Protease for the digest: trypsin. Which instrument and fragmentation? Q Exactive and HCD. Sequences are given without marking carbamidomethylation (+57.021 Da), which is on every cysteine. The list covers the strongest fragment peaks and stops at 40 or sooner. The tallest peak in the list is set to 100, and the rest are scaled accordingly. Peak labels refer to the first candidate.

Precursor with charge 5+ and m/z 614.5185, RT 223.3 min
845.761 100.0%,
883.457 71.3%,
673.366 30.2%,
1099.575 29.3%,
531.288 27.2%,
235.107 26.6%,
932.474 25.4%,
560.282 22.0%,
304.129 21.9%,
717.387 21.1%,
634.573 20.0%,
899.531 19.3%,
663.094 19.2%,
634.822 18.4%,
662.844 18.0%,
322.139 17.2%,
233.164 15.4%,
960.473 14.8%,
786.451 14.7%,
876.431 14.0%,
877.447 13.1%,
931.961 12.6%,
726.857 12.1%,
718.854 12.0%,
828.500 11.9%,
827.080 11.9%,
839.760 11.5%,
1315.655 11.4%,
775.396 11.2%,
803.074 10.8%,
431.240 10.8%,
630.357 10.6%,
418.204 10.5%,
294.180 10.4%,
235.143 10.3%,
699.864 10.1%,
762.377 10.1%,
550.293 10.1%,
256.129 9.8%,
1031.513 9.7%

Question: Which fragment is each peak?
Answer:
235.11  int(SF)
256.13  b(3)-H2O
294.18  y(2)
304.13  int(SSF-H2O)
322.14  int(SSF)
431.24  y(3)
550.29  y(9)++
560.28  y(4)
673.37  y(5)
726.86  y(12)++
762.38  y(13)++
786.45  y(6)
803.07  y(21)+++
845.76  y(23)+++
876.43  y(15)++
883.46  y(24)+++
932.47  y(25)+++
1099.58  y(9)
1315.66  y(11)

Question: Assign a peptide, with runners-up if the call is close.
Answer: VSSFLGAEADKVLVEAHSEPSELLEHFK (99%)
Another precursor seems to contribute: YVSYALLAGDASVLQDR, 3+, precursor 614.32. Ions: y(3) 418.20, y(4) 531.29, y(5) 630.36, y(6) 717.39, y(9) 960.47, y(10) 1031.51